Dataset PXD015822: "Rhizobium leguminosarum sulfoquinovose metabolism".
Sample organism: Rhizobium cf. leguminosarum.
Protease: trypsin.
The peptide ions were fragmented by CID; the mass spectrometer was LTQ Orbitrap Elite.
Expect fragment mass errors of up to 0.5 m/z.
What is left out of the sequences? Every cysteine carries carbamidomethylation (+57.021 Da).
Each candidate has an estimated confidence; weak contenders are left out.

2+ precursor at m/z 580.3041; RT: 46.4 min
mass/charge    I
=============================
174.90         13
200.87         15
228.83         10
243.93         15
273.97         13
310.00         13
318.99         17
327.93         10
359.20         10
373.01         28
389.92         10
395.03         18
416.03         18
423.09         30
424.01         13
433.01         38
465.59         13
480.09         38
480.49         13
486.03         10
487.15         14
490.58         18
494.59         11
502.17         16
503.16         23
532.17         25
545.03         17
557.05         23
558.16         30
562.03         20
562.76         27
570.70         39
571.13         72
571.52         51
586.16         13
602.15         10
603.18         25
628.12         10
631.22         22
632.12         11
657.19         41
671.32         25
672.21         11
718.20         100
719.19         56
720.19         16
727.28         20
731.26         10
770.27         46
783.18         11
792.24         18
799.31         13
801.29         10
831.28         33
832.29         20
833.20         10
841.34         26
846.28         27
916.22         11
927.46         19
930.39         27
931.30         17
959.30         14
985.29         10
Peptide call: SLLDQAVNSGR (very high, 99%)
Modified residues: none; Chemical formula: C47H82N16O18; Share of listed intensity explained: 27%; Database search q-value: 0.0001
Peaks accounted for: {"parent-H2O++": 571.13, "y4": 433.01, "y9++": 480.09, "y8": 846.28, "b8": 841.34, "y5": 532.17, "y6": 603.18, "b7": 727.28, "y4-NH3": 416.03, "y3": 318.99, "b2": 200.87, "y9": 959.30, "y6-NH3": 586.16, "y1": 174.90, "y7": 731.26, "b10": 985.29}